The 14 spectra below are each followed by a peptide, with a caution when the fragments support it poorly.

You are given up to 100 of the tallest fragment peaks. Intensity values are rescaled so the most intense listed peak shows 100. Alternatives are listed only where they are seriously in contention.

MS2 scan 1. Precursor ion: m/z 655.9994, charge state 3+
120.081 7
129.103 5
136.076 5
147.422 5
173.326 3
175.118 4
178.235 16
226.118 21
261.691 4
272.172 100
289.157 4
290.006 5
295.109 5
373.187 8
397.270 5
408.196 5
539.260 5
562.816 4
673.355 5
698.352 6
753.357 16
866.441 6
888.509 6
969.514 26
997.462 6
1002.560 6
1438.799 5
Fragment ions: 175.118 y1 +R | 272.172 y2 +P | 969.514 y8 | 753.357 b7 | 866.441 b8 +L | 997.462 b9 +M | 226.118 internal PQ | 373.187 internal PQF | 539.260 internal PNQQA | 698.352 internal PQFLPD | 120.081 F immonium
Peptide: VPNQQADLMPQFLPDPR
Conf.: 0.90
Error: -0.7 ppm | Explained intensity: 70% | Bond coverage: 5 of 16 | Observed mass: 1964.976 Da

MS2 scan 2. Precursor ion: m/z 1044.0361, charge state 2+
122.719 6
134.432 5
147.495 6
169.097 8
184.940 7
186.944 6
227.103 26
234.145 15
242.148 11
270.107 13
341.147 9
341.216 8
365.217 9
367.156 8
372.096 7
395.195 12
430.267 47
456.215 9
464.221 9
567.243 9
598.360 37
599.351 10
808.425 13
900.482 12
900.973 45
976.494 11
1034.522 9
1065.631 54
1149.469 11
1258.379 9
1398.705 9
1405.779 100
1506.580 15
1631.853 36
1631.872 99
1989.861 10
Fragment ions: 234.145 y2 +SK | 430.267 y4 +PV | 598.360 y6 +PA | 1065.631 y10 | 1405.779 y13 +PDQ | 1631.872 y15 +PE | 900.482 y17(2+) +PA | 456.215 b5 | 270.107 b3-H2O | 367.156 b4-H2O | 169.097 internal PA | 227.103 internal EP | 341.147 internal PDQ | 365.217 internal PAPV | 395.195 internal EPAP | 567.243 internal PEPDQ
Peptide: ASEPAPEPDQPKLEPAPVSK
Conf.: 0.90
Error: -0.3 ppm | Explained intensity: 66% | Bond coverage: 7 of 19 | Observed mass: 2086.058 Da

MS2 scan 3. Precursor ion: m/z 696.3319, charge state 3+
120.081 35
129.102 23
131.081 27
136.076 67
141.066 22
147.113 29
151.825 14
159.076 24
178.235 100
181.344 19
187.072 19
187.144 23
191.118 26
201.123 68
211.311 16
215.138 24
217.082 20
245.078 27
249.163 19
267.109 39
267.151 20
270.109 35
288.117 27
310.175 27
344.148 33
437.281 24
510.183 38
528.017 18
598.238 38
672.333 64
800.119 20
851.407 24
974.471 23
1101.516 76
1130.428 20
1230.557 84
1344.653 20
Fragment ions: 147.113 y1 +K | 310.175 y2 +Y | 1101.516 y9 | 1230.557 y10 +E | 672.333 y11(2+) +I | 159.076 b2 +AS | 288.117 b3 +E | 129.102 y1-H2O | 141.066 b2-H2O | 270.109 b3-H2O | 131.081 a2 | 136.076 Y immonium
Peptide: ASEVEDIIEGNDDKYVYK
Conf.: 0.90
Error: -0.2 ppm | Explained intensity: 41% | Bond coverage: 7 of 17 | Observed mass: 2085.974 Da

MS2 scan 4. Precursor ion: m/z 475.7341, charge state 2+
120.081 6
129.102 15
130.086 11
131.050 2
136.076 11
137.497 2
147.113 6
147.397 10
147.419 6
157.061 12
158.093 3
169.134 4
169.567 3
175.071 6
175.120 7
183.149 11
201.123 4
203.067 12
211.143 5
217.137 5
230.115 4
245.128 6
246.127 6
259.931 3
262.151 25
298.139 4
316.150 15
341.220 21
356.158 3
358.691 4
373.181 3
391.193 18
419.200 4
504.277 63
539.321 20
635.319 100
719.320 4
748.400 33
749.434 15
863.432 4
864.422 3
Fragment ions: 175.120 y1 +R | 262.151 y2 +S | 391.193 y3 +E | 504.277 y4 +L | 635.319 y5 +M | 748.400 y6 +I | 863.432 y7 +D | 203.067 b2 +SD | 316.150 b3 +I | 158.093 y1-NH3 | 245.128 y2-NH3 | 373.181 y3-H2O | 298.139 b3-H2O | 175.071 a2
Peptide: SDIMLESR
Conf.: 0.99
Error: -0.2 ppm | Explained intensity: 60% | Bond coverage: 7 of 7 | Observed mass: 949.454 Da

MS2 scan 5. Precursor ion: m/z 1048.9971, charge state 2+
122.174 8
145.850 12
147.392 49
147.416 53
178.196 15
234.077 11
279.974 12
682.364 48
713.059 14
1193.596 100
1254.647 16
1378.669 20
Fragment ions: 682.364 y6 | 1193.596 y11 | 1378.669 y13 +GQ
Peptide: NYQQGQGQPQTGQPNQAPR
Conf.: 0.60
Other contenders: something else 0.40
Observed mass: 2095.980 Da

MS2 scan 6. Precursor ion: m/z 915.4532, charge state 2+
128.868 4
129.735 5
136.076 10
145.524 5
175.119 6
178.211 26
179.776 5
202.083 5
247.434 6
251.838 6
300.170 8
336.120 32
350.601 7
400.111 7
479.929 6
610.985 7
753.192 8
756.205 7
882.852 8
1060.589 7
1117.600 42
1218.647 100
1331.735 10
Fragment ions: 175.119 y1 +R | 1060.589 y12 | 1117.600 y13 +G | 1218.647 y14 +T | 1331.735 y15 +I | 336.120 b3 +GYD | 300.170 y3-NH3 | 136.076 Y immonium
Peptide: GYDYITGGGGTVLSTAAAR
Conf.: 0.90
Error: -2.0 ppm | Explained intensity: 66% | Bond coverage: 6 of 18 | Observed mass: 1828.892 Da

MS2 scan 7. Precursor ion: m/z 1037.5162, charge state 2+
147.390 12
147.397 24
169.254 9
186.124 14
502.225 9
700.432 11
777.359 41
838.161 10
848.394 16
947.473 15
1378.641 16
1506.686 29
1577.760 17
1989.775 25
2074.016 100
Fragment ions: 777.359 y6 | 848.394 y7 +A | 947.473 y8 +V | 1378.641 y12 | 1506.686 y14 +GA | 186.124 a2 | 2074.016 precursor
Peptide: NVLGLAGANSTEVAPHC[Carbamidomethyl]AHR
Conf.: 0.90
Error: +0.2 ppm | Explained intensity: 66% | Bond coverage: 5 of 19 | Observed mass: 2073.018 Da

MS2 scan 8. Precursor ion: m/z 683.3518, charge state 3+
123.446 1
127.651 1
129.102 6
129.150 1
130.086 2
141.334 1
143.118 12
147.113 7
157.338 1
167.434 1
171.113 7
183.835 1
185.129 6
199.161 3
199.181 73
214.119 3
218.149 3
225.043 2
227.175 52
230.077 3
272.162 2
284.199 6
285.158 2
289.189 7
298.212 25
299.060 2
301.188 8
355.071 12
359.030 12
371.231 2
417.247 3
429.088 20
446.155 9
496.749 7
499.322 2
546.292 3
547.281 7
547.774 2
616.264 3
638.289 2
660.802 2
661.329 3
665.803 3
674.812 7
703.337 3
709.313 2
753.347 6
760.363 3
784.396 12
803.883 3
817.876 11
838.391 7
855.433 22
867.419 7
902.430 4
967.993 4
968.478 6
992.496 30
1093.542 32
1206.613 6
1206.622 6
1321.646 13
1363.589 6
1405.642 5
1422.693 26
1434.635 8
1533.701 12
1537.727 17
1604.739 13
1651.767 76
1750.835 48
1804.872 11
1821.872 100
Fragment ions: 147.113 y1 +K | 218.149 y2 +A | 289.189 y3 +A | 417.247 y4 +Q | 546.292 y5 +E | 784.396 y7 +TH | 855.433 y8 +A | 992.496 y9 +H | 496.749 y9(2+) | 1093.542 y10 +T | 1206.622 y11 +I | 1321.646 y12 +D | 661.329 y12(2+) | 1422.693 y13 +T | 1537.727 y14 +D | 1651.767 y15 +N | 1750.835 y16 +V | 1821.872 y17 +A | 227.175 b2 +LL | 298.212 b3 +A | 129.102 y1-H2O | 130.086 y1-NH3 | 272.162 y3-NH3 | 703.337 y13-NH3(2+) | 760.363 y14-H2O(2+) | 817.876 y15-NH3(2+) | 902.430 y17-H2O(2+) | 199.181 a2 | 143.118 internal AV-CO | 171.113 internal AV | 185.129 internal LA | 214.119 internal VN | 230.077 internal ND | 284.199 internal LAV | 285.158 internal AVN | 446.155 internal NDTD
Peptide: LLAVNDTDITHATHEQAAK
Conf.: 0.99
Error: +0.1 ppm | Explained intensity: 77% | Bond coverage: 16 of 18 | Observed mass: 2047.034 Da

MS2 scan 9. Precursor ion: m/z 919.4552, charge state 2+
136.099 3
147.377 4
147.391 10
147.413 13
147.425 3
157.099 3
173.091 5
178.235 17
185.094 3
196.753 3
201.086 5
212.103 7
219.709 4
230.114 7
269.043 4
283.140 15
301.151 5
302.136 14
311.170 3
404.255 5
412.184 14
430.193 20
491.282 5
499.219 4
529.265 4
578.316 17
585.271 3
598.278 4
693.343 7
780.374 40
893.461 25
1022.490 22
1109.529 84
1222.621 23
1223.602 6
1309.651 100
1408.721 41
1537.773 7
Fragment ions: 404.255 y4 | 491.282 y5 +S | 578.316 y6 +S | 693.343 y7 +D | 780.374 y8 +S | 893.461 y9 +I | 1022.490 y10 +E | 1109.529 y11 +S | 1222.621 y12 +L | 1309.651 y13 +S | 1408.721 y14 +V | 1537.773 y15 +E | 230.114 b3 +GAT | 301.151 b4 +A | 430.193 b5 +E | 529.265 b6 +V | 212.103 b3-H2O | 283.140 b4-H2O | 412.184 b5-H2O | 598.278 b7-H2O | 173.091 internal AT | 201.086 internal AE | 302.136 internal TAE
Peptide: GATAEVSLSEISDSSGSIK
Conf.: 0.99
Error: +0.3 ppm | Explained intensity: 85% | Bond coverage: 13 of 18 | Observed mass: 1836.896 Da

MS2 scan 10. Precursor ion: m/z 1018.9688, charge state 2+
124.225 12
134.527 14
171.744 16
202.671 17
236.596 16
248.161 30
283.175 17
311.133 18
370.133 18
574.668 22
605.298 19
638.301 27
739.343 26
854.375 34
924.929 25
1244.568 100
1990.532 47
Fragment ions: 248.161 y2 +TK | 638.301 y6 | 739.343 y7 +T | 854.375 y8 +D | 1244.568 y11 +NLY | 924.929 y17(2+) | 605.298 internal PSGSYL
Peptide: STPSGSYLNLYDTSSTDTK
Conf.: 0.90
Error: +0.4 ppm | Explained intensity: 57% | Bond coverage: 6 of 18 | Observed mass: 2035.923 Da

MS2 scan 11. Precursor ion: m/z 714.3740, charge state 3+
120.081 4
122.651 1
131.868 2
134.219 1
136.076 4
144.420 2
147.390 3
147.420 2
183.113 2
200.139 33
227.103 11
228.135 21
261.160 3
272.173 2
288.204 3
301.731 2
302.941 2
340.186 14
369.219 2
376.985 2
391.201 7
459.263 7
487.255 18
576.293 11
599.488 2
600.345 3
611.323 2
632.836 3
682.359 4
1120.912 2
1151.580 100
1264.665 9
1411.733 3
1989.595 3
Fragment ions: 288.204 y2 +IR | 611.323 y5 +HGE | 682.359 y6 +A | 1151.580 y11 | 576.293 y11(2+) | 1264.665 y12 +I | 632.836 y12(2+) | 1411.733 y13 +F | 228.135 b2 +NI | 391.201 b3 +Y | 200.139 a2 | 227.103 internal PE | 261.160 internal LF | 340.186 internal PEL | 487.255 internal PELF | 120.081 F immonium | 136.076 Y immonium
Peptide: NIYPELFIPGESVAHGEIR
Conf.: 0.90
Error: +2.3 ppm | Explained intensity: 86% | Bond coverage: 8 of 18 | Observed mass: 2140.100 Da

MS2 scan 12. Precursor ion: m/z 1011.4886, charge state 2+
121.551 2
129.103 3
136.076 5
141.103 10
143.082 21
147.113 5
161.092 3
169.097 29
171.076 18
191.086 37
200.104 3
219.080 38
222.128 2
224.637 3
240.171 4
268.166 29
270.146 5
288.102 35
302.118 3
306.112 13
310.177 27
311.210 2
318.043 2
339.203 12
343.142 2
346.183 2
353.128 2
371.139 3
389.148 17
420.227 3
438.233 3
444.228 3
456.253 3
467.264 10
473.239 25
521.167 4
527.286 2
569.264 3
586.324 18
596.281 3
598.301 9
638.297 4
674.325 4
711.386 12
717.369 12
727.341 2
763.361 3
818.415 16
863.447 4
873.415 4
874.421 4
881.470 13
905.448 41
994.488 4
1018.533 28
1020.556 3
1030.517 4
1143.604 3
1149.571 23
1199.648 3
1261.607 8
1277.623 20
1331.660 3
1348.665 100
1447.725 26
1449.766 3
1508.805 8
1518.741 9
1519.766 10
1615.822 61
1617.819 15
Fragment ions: 147.113 y1 +K | 310.177 y2 +Y | 473.239 y3 +Y | 586.324 y4 +L | 717.369 y5 +M | 818.415 y6 +T | 905.448 y7 +S | 1018.533 y8 +L | 1149.571 y9 +M | 1277.623 y10 +Q | 1348.665 y11 +A | 1447.725 y12 +V | 1615.822 y14 +PA | 219.080 b2 +SM | 306.112 b3 +S | 674.325 b7 | 873.415 b9 +AQ | 129.103 y1-H2O | 288.102 b3-H2O | 389.148 b4-H2O | 727.341 b8-H2O | 191.086 a2 | 141.103 internal PA-CO | 169.097 internal PA | 200.104 internal AQ | 268.166 internal PAV | 270.146 internal TPA | 339.203 internal PAVA | 444.228 internal AQML | 467.264 internal PAVAQ | 598.301 internal PAVAQM | 136.076 Y immonium | 874.421 b9 isotope
Peptide: SMSTPAVAQMLSTMLYYK
Conf.: 0.99
Error: -2.2 ppm | Explained intensity: 77% | Bond coverage: 15 of 17 | Observed mass: 2020.963 Da

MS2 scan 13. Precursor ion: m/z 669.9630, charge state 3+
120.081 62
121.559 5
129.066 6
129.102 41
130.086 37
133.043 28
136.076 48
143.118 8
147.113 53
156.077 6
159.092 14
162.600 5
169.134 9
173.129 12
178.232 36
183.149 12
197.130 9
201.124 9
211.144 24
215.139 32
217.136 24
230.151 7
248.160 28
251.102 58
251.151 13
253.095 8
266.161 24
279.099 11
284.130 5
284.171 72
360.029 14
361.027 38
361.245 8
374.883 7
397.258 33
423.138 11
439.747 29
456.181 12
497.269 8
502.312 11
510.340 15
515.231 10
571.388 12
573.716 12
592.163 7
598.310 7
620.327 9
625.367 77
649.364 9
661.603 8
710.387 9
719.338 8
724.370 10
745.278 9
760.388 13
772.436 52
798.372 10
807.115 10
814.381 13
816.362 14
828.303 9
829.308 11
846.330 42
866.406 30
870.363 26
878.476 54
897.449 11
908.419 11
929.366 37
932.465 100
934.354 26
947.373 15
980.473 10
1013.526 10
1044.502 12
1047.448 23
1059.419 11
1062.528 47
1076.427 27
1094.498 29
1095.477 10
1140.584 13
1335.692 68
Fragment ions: 147.113 y1 +K | 284.171 y2 +H | 397.258 y3 +L | 510.340 y4 +I | 625.367 y5 +D | 772.436 y6 +F | 932.465 y7 +C[Carbamidomethyl] | 279.099 b2 +DY | 515.231 b4 +VH | 745.278 b6 +DD | 846.330 b7 +T | 947.373 b8 +T | 1076.427 b9 +E | 129.102 y1-H2O | 130.086 y1-NH3 | 266.161 y2-H2O | 929.366 b8-H2O | 251.102 a2 | 251.151 internal LH | 253.095 internal HD | 120.081 F immonium | 133.043 C(cam) immonium | 136.076 Y immonium
Peptide: DYVHDDTTEC[Carbamidomethyl]FDILHK
Conf.: 0.99
Error: -0.4 ppm | Explained intensity: 48% | Bond coverage: 12 of 15 | Observed mass: 2006.867 Da

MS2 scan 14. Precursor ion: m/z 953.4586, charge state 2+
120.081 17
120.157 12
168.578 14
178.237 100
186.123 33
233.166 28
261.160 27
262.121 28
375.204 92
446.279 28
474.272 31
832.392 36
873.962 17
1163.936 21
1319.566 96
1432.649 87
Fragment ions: 1319.566 y11 | 1432.649 y12 +I | 261.160 b2 +IF | 375.204 b3 +N | 474.272 b4 +V | 233.166 a2 | 446.279 a4 | 262.121 internal FN | 120.081 F immonium
Peptide: IFNVISEAEDTFETYK
Conf.: 0.90
Error: -0.9 ppm | Explained intensity: 65% | Bond coverage: 4 of 15 | Observed mass: 1904.903 Da

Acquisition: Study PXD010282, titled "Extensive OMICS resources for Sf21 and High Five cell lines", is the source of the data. Species in the dataset: Spodoptera frugiperda and Trichoplusia ni. Proteolysis: trypsin. The peak lists were processed by MaxQuant, which moves fragments of known charge to their 1+ m/z.